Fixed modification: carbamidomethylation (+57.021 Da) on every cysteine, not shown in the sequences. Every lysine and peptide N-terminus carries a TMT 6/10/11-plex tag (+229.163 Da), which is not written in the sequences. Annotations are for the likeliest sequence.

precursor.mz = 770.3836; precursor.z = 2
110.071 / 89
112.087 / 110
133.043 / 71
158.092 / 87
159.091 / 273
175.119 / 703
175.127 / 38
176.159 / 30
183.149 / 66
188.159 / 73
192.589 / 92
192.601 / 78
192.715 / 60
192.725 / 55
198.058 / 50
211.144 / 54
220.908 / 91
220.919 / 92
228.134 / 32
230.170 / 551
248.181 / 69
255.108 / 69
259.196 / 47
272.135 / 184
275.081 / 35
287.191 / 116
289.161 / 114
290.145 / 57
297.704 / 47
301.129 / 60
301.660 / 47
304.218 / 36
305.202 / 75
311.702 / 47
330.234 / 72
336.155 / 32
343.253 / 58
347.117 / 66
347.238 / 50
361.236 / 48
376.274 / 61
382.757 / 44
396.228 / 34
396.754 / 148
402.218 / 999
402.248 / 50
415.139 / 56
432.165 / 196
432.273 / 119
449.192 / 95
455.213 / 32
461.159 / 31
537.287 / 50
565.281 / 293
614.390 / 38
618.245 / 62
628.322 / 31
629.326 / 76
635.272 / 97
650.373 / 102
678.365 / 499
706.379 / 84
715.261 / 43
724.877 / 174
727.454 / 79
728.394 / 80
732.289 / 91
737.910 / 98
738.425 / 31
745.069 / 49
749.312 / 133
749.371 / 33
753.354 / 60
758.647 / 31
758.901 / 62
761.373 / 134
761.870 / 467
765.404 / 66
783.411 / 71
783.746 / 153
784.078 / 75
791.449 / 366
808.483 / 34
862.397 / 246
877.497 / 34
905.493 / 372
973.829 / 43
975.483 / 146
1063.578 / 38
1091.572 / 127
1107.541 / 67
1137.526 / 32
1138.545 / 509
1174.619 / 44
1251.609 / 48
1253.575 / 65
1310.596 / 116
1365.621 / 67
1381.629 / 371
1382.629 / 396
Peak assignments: 175.119 -> y1; 289.161 -> y2; 449.192 -> y3; 635.272 -> y4; 749.312 -> y5; 862.397 -> y6; 975.483 -> y7; 1138.545 -> y8; 1253.575 -> y9; 287.191 -> b1; 402.218 -> b2; 565.281 -> b3; 678.365 -> b4; 791.449 -> b5; 905.493 -> b6; 1091.572 -> b7; 1251.609 -> b8; 158.092 -> y1-NH3; 272.135 -> y2-NH3; 432.165 -> y3-NH3; 618.245 -> y4-NH3; 732.289 -> y5-NH3; 259.196 -> a1; 537.287 -> a3; 650.373 -> a4; 877.497 -> a6; 1063.578 -> a7; 761.373 -> parent-H2O++; 761.870 -> parent-NH3++; 228.134 -> int IN; 275.081 -> int CN; 301.129 -> int NW; 347.117 -> int WC; 461.159 -> int NWC; 112.087 -> immonium R-NH3; 133.043 -> immonium C(cam); 159.091 -> immonium W; 230.170 -> cleaved tag
Peptide: GDYIINWCNR (confidence 0.99)
Mods: only the fixed ones; Calculated mass: 1538.7503 Da; Mass error: +1.5 ppm; Source protein: Valine--tRNA ligase (valS, A0ABX6NJ08); Taxon: Oceanidesulfovibrio marinus; Precursor neutral mass: 1538.753 Da; Order not fixed by the main ion series: none

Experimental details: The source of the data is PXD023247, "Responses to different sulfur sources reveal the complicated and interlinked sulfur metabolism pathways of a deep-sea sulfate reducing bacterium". The sample material stems from Oceanidesulfovibrio marinus. Sample details: run type: fraction series; strain: CS1; material: cells. The peptides come from proteins digested with trypsin. Instrument used: Q Exactive Plus. Fragmentation used: HCD.